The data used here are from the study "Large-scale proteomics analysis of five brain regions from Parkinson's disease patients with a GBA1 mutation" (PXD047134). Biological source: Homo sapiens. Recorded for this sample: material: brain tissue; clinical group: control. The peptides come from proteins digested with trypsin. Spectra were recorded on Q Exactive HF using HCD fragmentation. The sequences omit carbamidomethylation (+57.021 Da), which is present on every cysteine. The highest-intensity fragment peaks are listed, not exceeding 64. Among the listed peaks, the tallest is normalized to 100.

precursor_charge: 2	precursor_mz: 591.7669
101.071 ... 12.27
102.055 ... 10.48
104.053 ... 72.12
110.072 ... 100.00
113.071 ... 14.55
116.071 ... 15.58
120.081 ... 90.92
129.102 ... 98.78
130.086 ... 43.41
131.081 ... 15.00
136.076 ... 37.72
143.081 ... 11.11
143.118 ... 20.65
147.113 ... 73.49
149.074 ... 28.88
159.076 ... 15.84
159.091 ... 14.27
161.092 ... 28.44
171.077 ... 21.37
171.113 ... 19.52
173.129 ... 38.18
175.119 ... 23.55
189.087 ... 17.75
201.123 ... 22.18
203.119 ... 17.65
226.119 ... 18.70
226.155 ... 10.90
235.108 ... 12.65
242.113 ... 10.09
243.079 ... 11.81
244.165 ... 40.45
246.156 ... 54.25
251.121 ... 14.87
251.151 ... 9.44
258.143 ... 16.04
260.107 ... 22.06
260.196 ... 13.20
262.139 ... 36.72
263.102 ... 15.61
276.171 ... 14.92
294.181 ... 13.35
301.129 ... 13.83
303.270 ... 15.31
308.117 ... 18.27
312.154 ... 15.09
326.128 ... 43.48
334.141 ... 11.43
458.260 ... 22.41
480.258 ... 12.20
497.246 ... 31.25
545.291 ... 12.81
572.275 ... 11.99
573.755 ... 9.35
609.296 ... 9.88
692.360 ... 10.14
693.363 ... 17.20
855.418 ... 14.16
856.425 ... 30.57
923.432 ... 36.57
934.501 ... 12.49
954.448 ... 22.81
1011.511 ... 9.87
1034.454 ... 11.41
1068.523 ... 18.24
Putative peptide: MQNAEEWFK (confidence 99%)
Mods: none; Calculated mass: 1181.5175 Da; Error: +1.4 ppm; Bonds covered: 5 of 8; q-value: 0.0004; Protein's organism: Homo sapiens; Neutral mass: 1181.519 Da; Cleavage: one end was not made by the enzyme; Order not fixed by the main ion series: M1-Q2, N3-E5
Explained peaks: 147.113 [y(1)]; 294.181 [y(2)]; 480.258 [y(3)]; 609.296 [y(4)]; 923.432 [y(7)]; 260.107 [b(2)]; 129.102 [y(1)-H2O]; 130.086 [y(1)-NH3]; 276.171 [y(2)-H2O]; 1034.454 [y(8)-NH3]; 243.079 [b(2)-NH3]; 101.071 [Q immonium]; 102.055 [E immonium]; 104.053 [M immonium]; 120.081 [F immonium]; 159.091 [W immonium]